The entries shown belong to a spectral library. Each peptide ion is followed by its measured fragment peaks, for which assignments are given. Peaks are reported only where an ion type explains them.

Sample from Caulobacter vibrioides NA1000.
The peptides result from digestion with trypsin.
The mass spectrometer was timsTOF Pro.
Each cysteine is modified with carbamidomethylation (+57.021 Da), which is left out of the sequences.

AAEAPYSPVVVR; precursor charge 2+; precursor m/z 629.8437
244.129=12 <a3>
261.122=14 <internal-PY>
272.123=132 <b3>
315.165=25 <a4>
325.151=18 <b4-H2O>
343.161=84 <b4>
348.156=29 <internal-PYS>
373.258=24 <y3>
440.219=14 <b5>
569.378=223 <y5>
656.409=192 <y6>
819.473=102 <y7>
898.518=30 <y8-H2O>
916.527=1000 <y8>
987.561=153 <y9>
1116.607=34 <y10>
Chance of being right: 99%

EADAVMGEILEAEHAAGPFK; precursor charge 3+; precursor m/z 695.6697
298.102=248 <b3-H2O>
300.103=46 <internal-MGE-H2O>
300.158=66 <internal-GEI>
316.116=50 <b3>
318.113=209 <internal-MGE>
369.142=302 <b4-H2O>
387.148=103 <b4>
431.196=78 <internal-MGEI>
448.253=77 <y4>
468.208=273 <b5-H2O>
486.226=73 <b5>
519.290=59 <y5>
519.758=71 <y10-H2O 2+>
590.330=144 <y6>
617.259=50 <b6>
727.388=82 <y7>
856.446=76 <y8>
916.425=54 <b9>
927.468=201 <y9>
1038.499=105 <y10-H2O>
1056.512=141 <y10>
1169.598=91 <y11>
1170.610=110 <y11 isotope>
1282.673=107 <y12>
1468.755=443 <y14>
1599.786=1000 <y15>
1698.861=322 <y16>
1884.924=214 <y18>
Chance of being right: 99%